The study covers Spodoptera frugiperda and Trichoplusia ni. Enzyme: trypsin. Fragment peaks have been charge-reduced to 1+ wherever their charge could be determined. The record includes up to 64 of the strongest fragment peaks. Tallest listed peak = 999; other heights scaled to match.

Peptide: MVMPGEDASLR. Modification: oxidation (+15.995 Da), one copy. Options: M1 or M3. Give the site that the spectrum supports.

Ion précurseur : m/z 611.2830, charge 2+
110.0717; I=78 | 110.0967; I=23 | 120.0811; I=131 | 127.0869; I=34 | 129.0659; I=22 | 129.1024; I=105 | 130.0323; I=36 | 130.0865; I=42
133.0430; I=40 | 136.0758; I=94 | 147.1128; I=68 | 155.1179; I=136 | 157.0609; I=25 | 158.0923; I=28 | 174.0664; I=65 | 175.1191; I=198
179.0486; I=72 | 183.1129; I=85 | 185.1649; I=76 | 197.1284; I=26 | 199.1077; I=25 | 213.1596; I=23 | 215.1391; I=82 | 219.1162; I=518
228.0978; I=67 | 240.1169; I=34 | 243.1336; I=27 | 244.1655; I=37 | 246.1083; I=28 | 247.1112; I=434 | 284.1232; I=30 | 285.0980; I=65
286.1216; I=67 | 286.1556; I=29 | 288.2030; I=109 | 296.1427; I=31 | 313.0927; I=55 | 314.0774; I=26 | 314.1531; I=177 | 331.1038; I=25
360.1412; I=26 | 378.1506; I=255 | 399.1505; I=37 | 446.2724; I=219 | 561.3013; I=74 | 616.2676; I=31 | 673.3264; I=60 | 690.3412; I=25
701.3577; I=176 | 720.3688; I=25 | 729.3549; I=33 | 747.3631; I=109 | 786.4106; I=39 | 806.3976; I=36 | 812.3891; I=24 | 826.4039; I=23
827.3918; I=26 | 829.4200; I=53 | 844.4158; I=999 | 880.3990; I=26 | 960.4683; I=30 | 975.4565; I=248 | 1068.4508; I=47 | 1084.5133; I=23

Localization to M1 is in line with b2 at 247.1112 and y9 at 975.4565; localization to M3 is not. Assigned site M1: M[+15.9949]VMPGEDASLR.

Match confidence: high
Peak annotations:
175.1191	y1
288.2030	y2
446.2724	y4
561.3013	y5
690.3412	y6
747.3631	y7
844.4158	y8
975.4565	y9
247.1112	b2
378.1506	b3
158.0923	y1-NH3
729.3549	y7-H2O
826.4039	y8-H2O
827.3918	y8-NH3
183.1129	b2-CH4SO
314.1531	b3-CH4SO
360.1412	b3-H2O
219.1162	a2
284.1232	internal PGE
286.1216	internal MPG
399.1505	internal PGED